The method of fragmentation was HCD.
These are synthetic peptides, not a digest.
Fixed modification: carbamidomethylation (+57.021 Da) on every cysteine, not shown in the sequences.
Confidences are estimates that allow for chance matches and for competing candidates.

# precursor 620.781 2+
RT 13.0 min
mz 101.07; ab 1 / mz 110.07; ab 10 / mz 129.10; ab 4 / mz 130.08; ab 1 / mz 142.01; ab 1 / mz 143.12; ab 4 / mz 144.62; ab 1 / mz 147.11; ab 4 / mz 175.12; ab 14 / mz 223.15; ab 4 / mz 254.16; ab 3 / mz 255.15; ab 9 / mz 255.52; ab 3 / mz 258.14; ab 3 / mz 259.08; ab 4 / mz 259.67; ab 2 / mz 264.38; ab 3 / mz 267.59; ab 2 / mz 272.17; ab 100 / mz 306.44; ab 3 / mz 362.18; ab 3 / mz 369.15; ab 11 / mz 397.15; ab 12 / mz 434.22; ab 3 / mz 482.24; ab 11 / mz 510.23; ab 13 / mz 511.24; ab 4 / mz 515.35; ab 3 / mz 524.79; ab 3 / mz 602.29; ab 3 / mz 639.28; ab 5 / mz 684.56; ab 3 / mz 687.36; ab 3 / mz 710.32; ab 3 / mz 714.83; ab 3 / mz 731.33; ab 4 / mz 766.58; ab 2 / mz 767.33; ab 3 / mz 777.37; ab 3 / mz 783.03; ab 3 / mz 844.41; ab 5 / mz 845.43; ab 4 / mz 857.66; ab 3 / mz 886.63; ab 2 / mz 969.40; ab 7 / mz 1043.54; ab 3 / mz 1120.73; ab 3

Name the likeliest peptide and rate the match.
GSDHLESQDPR - 0.99

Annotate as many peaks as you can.
272.17 y2 | 175.12 y1 | 510.23 b5 | 397.15 b4 | 482.24 y8-H2O++ | 110.07 imm. H | 255.15 y2-NH3 | 969.40 b9 | 639.28 b6 | 844.41 y7 | 731.33 y6 | 602.29 y5 | 254.16 y2-H2O | 101.07 imm. Q